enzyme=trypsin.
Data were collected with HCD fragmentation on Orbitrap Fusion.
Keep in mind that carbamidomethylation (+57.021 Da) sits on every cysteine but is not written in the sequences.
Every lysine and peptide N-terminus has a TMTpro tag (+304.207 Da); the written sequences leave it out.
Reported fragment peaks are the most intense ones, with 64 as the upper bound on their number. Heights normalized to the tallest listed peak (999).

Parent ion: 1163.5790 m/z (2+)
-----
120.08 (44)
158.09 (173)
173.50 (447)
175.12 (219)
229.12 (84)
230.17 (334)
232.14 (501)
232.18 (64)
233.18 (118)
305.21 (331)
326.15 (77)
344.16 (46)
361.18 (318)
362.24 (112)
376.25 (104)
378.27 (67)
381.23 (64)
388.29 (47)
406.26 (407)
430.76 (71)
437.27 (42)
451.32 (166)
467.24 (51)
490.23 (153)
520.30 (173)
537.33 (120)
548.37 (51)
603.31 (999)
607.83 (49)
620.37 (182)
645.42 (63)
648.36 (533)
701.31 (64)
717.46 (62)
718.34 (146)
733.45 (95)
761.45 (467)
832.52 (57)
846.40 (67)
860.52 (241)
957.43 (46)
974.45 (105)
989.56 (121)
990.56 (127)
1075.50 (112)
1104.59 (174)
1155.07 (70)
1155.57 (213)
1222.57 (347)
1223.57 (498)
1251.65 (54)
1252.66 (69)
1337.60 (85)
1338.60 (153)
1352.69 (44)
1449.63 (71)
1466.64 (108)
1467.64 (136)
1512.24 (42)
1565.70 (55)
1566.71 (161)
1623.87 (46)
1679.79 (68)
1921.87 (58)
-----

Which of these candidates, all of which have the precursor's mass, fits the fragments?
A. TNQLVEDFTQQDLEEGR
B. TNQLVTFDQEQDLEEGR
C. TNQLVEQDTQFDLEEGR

It's A: TNQLVEDFTQQDLEEGR.

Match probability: 0.99
Ions assigned: [(120.08, "immonium F"), (158.09, "y1-NH3"), (175.12, "y1"), (229.12, "internal-VE"), (232.14, "y2"), (305.21, "cleaved tag"), (344.16, "y3-NH3"), (361.18, "y3"), (378.27, "a1"), (406.26, "b1"), (490.23, "y4"), (520.30, "b2"), (603.31, "y5"), (620.37, "a3"), (648.36, "b3"), (701.31, "y6-NH3"), (718.34, "y6"), (733.45, "a4"), (761.45, "b4"), (832.52, "a5"), (846.40, "y7"), (860.52, "b5"), (957.43, "y8-NH3"), (974.45, "y8"), (989.56, "b6"), (990.56, "b6 isotope"), (1075.50, "y9"), (1104.59, "b7"), (1155.07, "parent-NH3++"), (1222.57, "y10"), (1223.57, "y10 isotope"), (1251.65, "b8"), (1252.66, "b8 isotope"), (1337.60, "y11"), (1352.69, "b9"), (1466.64, "y12"), (1467.64, "y12 isotope"), (1565.70, "y13")]